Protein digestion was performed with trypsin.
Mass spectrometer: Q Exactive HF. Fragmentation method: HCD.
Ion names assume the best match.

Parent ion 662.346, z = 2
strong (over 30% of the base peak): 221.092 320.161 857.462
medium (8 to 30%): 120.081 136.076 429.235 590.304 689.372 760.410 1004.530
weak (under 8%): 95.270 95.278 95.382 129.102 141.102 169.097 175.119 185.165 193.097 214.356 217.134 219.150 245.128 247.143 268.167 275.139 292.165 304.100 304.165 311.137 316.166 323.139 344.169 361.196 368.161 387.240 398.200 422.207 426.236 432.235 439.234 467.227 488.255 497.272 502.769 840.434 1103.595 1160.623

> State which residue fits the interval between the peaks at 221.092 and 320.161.
The two peaks differ by 99.069; this matches valine (V), residue mass 99.068.

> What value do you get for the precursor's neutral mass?
By the relation M = (m/z − 1.00728) × 2, M is 1322.677 Da.

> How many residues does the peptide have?
Its length is 12 residues.

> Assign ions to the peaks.
mz,ion
175.119,y1
361.196,y2
432.235,y3
590.304,y5
689.372,y6
760.410,y7
857.462,y8
429.235,y8(2+)
1004.530,y9
502.769,y9(2+)
1103.595,y10
1160.623,y11
221.092,b2
320.161,b3
467.227,b4
344.169,y2-NH3
840.434,y8-NH3
193.097,a2
292.165,a3
439.234,a4
141.102,int. PA-CO
169.097,int. PA
217.134,int. FP-CO
219.150,int. VF-CO
245.128,int. FP
247.143,int. VF
268.167,int. PAV
304.165,int. GVF
316.166,int. FPA
426.236,int. PAVSA
497.272,int. PAVSAA
120.081,imm F
136.076,imm Y

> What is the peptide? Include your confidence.
* YGVFPAVSAAWR	very high, 99%

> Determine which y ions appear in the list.
y1, y2, y3, y5, y6, y7, y8, y9, y10 and y11.

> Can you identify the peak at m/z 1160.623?
The ion at m/z 1160.623 is y11, corresponding to the last 11 residues (GVFPAVSAAWR), charge 1+.

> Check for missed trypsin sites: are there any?
None.